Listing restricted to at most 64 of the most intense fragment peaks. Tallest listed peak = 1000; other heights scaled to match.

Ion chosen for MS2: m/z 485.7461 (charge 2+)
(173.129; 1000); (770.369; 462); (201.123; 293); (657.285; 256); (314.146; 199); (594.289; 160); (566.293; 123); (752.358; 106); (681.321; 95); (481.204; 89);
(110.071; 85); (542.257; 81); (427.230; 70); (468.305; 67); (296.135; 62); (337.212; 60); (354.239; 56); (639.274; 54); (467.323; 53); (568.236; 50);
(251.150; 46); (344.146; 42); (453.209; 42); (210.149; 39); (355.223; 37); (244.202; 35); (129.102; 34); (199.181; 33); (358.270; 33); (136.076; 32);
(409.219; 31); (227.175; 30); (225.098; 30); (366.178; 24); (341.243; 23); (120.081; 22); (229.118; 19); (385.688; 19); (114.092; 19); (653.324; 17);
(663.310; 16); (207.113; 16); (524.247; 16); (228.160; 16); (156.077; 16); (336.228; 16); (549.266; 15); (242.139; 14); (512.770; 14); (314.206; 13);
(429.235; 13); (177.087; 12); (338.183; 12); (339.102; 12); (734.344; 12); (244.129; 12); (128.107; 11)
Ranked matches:
1. SLLDDLHSA, probability 99%
PTMs: none
Precursor error: +0.9 ppm
Matched intensity: 74%
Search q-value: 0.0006
From protein: Protein zyg-11 homolog B (ZYG11B, Q9C0D3)
Protein's organism: Homo sapiens
Neutral mass: 969.478 Da
Marked peaks: 173.129: a2, 770.369: y7, 201.123: b2, 657.285: y6, 314.146: y3, 752.358: y7-H2O, 481.204: DDLH internal, 110.071: imm(H), 542.257: y5, 427.230: y4, 296.135: y3-H2O, 639.274: y6-H2O, 251.150: LH internal, 344.146: LDD internal, 453.209: DLHS internal, 199.181: LL-CO internal, 409.219: y4-H2O, 227.175: LL internal, 225.098: HS internal, 366.178: DLH internal, 229.118: LD internal, 385.688: y7++, 524.247: y5-H2O, 314.206: b3, 429.235: b4, 177.087: y2, 338.183: LHS internal

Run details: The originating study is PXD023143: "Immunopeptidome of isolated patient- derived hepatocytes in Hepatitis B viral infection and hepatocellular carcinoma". The biological material was derived from Homo sapiens. Digestion enzyme: none used. Run on Orbitrap Fusion Lumos, fragmented with HCD.